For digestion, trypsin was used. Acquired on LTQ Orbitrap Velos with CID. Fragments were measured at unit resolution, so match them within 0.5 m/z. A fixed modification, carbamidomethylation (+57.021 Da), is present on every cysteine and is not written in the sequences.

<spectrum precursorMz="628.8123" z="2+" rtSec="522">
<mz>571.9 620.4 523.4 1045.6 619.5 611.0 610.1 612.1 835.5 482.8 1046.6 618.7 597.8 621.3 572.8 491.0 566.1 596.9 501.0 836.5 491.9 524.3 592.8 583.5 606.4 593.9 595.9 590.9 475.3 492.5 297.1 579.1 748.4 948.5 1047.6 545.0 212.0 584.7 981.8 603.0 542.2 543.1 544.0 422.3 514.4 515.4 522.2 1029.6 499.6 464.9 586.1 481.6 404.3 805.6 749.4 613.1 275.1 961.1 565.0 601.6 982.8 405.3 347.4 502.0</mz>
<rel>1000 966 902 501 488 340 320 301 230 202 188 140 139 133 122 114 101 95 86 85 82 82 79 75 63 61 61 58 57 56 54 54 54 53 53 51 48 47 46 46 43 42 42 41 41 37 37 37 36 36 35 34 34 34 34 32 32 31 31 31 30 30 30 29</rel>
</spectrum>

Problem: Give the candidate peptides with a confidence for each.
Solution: NPPISEGSAGAEK (confident)

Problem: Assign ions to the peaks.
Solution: y3 347.4; y5 475.3; y7 619.5; y8 748.4; y9 835.5; y10 948.5; y11 1045.6; y11(2+) 523.4; y12(2+) 571.9; b2 212.0; b4 422.3; y8 isotope 749.4; y11 isotope 1046.6

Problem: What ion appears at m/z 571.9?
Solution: It is y12(2+) at m/z 571.9: the last 12 residues (PPISEGSAGAEK), charge 2+.

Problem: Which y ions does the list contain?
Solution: y3, y5, y7, y8, y9, y10, y11 and y12.